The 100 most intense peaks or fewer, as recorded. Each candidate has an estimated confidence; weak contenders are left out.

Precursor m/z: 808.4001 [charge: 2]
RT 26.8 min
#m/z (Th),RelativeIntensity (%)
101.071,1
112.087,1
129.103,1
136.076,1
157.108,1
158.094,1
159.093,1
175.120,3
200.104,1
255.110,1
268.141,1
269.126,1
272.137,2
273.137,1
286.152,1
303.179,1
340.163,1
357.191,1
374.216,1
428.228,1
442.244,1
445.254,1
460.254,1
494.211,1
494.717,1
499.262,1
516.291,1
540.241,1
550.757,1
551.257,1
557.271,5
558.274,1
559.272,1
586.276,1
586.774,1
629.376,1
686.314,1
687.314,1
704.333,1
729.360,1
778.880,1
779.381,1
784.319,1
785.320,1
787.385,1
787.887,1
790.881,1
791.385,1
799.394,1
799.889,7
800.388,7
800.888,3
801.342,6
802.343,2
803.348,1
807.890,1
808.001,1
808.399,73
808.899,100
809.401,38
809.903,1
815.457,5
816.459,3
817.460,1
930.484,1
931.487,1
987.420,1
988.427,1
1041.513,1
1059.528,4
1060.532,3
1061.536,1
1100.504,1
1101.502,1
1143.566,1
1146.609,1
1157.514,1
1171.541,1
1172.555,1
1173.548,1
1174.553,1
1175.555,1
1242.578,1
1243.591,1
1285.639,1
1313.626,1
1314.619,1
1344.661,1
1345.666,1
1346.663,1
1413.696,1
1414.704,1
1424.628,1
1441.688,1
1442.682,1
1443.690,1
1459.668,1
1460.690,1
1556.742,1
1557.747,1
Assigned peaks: y1 +R = 175.12 | y2 +Q = 303.18 | y3 +A = 374.22 | y4 +A = 445.25 | y5 +A = 516.29 | y6 +L = 629.38 | y7 +W = 815.46 | y8 +D = 930.48 | y9 +E = 1059.53 | y10 +D = 1174.55 | y12 +GL = 1344.66 | b2 +RD = 272.14 | b4 +GL = 442.24 | b5 +D = 557.27 | b6 +E = 686.31 | b7 +D = 801.34 | b8 +W = 987.42 | b8++ = 494.21 | b9 +L = 1100.50 | b9++ = 550.76 | b10 +A = 1171.54 | b10++ = 586.28 | b11 +A = 1242.58 | b12 +A = 1313.63 | b13 +Q = 1441.69 | y1-H2O = 157.11 | y1-NH3 = 158.09 | y2-NH3 = 286.15 | y3-NH3 = 357.19 | y4-NH3 = 428.23 | y5-NH3 = 499.26 | y9-H2O = 1041.51 | b2-NH3 = 255.11 | b5-NH3 = 540.24 | b7-NH3 = 784.32 | parent-H2O++ = 799.39 | parent-NH3++ = 799.89 | parent++ = 808.40 | internal AQ = 200.10 | imm(Q) = 101.07 | imm(R-NH3) = 112.09 | imm(W) = 159.09 | b8++ iso1 = 494.72 | b9++ iso1 = 551.26 | b5 iso1 = 558.27 | b5 iso2 = 559.27 | b10++ iso1 = 586.77 | b6 iso1 = 687.31 | b7-NH3 iso1 = 785.32 | parent-NH3++ iso1 = 800.39 | parent-NH3++ iso2 = 800.89 | b7 iso1 = 802.34 | b7 iso2 = 803.35 | parent++ iso1 = 808.90 | parent++ iso2 = 809.40 | parent++ iso3 = 809.90 | y7 iso1 = 816.46 | y7 iso2 = 817.46 | y8 iso1 = 931.49 | b8 iso1 = 988.43 | y9 iso1 = 1060.53 | y9 iso2 = 1061.54 | b9 iso1 = 1101.50 | b10 iso1 = 1172.56 | b10 iso2 = 1173.55 | y10 iso1 = 1175.56 | b11 iso1 = 1243.59 | b12 iso1 = 1314.62 | y12 iso1 = 1345.67 | y12 iso2 = 1346.66 | b13 iso1 = 1442.68 | b13 iso2 = 1443.69
Rank 1: RDGLDEDWLAAAQR
Confidence: 99%
Also possible: -
PTMs: none
Cleavages seen: 11 of 13
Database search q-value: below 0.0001
Source protein: Nitrate reductase (DEACI_1356, A0A8S0VWC2)
Protein positions: 312-325
Observed mass: 1614.786 Da
Order taken from the database: R1-D2, G3-L4

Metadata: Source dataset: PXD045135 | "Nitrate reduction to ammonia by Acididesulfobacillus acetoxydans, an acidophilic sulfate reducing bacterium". The sample derives from Acididesulfobacillus acetoxydans. Conditions of this sample: strain: DSM 29876; material: cells; medium: anoxic basal medium with glycerol and yeast extract; time: mid-exponential phase; treatment: nitrate as electron acceptor (20 mM nitrate). The protease used was trypsin. Instrument: Orbitrap Exploris 480, HCD.